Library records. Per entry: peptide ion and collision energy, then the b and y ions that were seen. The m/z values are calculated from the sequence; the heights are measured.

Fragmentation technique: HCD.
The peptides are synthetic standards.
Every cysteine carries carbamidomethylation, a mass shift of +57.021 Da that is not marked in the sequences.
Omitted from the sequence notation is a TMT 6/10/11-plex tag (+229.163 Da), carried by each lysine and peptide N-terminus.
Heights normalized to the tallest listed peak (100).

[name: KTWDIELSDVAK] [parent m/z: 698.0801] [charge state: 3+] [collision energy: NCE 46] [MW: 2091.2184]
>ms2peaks
294.218;2 [b1^2]
344.742;5 [b2^2]
376.276;22 [y1]
437.781;5 [b3^2]
447.313;24 [y2]
495.295;100 [b4^2]
495.787;35 [y7^2]
546.381;15 [y3]
551.837;7 [b5^2]
552.329;2 [y8^2]
587.428;7 [b1]
616.358;14 [b6^2]
661.408;5 [y4]
672.900;1 [b7^2]
688.476;3 [b2]
716.416;1 [b8^2]
748.440;10 [y5]
773.930;3 [b9^2]
861.524;5 [y6]
874.555;1 [b3]
989.582;16 [b4]
990.567;8 [y7]
1102.666;1 [b5]
1103.651;2 [y8]
1231.709;3 [b6]

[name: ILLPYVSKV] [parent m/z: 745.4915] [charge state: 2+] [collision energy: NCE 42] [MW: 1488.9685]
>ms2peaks
343.254;92 [b1]
456.338;100 [b2]
475.344;12 [y2]
562.376;31 [y3]
569.422;43 [b3]
661.445;14 [y4]
666.475;2 [b4]
824.508;5 [y5]
829.539;5 [b5]
921.561;39 [y6]
928.607;2 [b6]
1034.645;6 [y7]
1147.729;4 [y8]

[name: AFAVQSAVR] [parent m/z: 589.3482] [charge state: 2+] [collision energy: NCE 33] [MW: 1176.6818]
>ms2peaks
175.119;100 [y1]
274.187;5 [y2]
301.207;51 [b1]
345.224;5 [y3]
432.257;8 [y4]
448.276;22 [b2]
519.313;41 [b3]
560.315;12 [y5]
618.381;46 [b4]
659.383;13 [y6]
730.421;23 [y7]
746.440;20 [b5]
833.472;18 [b6]
877.489;40 [y8]
904.509;29 [b7]
1003.577;21 [b8]

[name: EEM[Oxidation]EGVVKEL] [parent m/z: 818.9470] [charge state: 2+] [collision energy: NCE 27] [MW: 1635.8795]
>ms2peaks
359.213;31 [b1]
488.255;36 [b2]
618.402;36 [y3]
635.291;10 [b3]
688.878;61 [b8^2]
717.471;15 [y4]
753.400;100 [b9^2]
764.333;21 [b4]
873.561;40 [y6]
920.423;13 [b6]
1002.603;12 [y7]
1019.492;17 [b7]
1149.639;15 [y8]
1278.681;12 [y9]

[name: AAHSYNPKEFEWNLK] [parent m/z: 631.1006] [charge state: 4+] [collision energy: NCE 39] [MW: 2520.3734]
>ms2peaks
255.155;69 [b3^2]
298.671;69 [b4^2]
301.207;14 [b1]
302.205;2 [y3^2]
372.244;66 [b2]
376.276;100 [y1]
380.203;15 [b5^2]
437.224;49 [b6^2]
443.256;14 [b8^3]
485.751;3 [b7^2]
486.270;28 [b9^3]
489.360;57 [y2]
509.303;38 [b3]
535.293;8 [b10^3]
596.335;25 [b4]
603.403;50 [y3]
664.380;7 [b8^2]
678.348;3 [b13^3]
728.901;9 [b9^2]
759.399;8 [b5]
776.450;6 [y8^2]
789.482;23 [y4]
802.435;7 [b10^2]
824.977;24 [y9^2]
866.957;30 [b11^2]
873.442;13 [b6]
881.998;6 [y10^2]
918.525;6 [y5]
963.530;2 [y11^2]
1065.593;3 [y6]
1194.636;2 [y7]

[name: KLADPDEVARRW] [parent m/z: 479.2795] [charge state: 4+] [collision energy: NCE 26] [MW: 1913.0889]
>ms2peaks
294.218;2 [b1^2]
344.206;11 [y5^2]
350.760;1 [b2^2]
386.278;1 [b3^2]
408.727;39 [y6^2]
443.792;100 [b4^2]
492.318;1 [b5^2]
514.767;82 [y8^2]
549.832;47 [b6^2]
570.674;1 [b11^3]
607.799;1 [y10^2]
614.353;17 [b7^2]
664.341;2 [y11^2]

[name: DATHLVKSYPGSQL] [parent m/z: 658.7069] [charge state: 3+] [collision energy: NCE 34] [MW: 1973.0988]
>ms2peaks
132.102;7 [y1]
260.160;8 [y2]
327.674;98 [b4^2]
345.197;83 [b1]
347.193;4 [y3]
384.216;38 [b5^2]
416.234;15 [b2]
433.750;11 [b6^2]
501.267;61 [y5]
517.282;53 [b3]
612.379;74 [b7^2]
654.341;52 [b4]
655.895;69 [b8^2]
729.419;8 [y11^2]
737.427;100 [b9^2]
767.425;14 [b5]
814.464;21 [b11^2]
815.462;8 [y13^2]
857.980;15 [b12^2]
866.493;17 [b6]

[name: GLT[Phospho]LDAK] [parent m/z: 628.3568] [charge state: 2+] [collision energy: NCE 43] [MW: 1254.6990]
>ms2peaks
287.192;55 [b1]
376.276;55 [y1]
400.276;28 [b2]
447.313;100 [y2]
562.340;21 [y3]
675.424;14 [y4]

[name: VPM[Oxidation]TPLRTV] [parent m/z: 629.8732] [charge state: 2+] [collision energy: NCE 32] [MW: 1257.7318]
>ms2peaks
219.134;3 [y2]
329.239;100 [b1]
465.758;6 [y8^2]
520.810;9 [b7^2]
571.334;3 [b8^2]
585.372;15 [y5]
674.374;6 [b4]
686.420;3 [y6]
930.508;38 [y8]
1040.612;3 [b7]

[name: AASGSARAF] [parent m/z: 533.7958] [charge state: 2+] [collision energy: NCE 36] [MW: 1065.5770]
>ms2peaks
166.086;30 [y1]
237.123;19 [y2]
301.207;31 [b1]
372.244;21 [b2]
393.224;6 [y3]
415.738;100 [b7^2]
451.256;18 [b8^2]
459.276;18 [b3]
464.262;5 [y4]
516.298;29 [b4]
551.294;4 [y5]
603.330;70 [b5]
608.315;12 [y6]
674.367;43 [b6]
695.347;32 [y7]
766.384;56 [y8]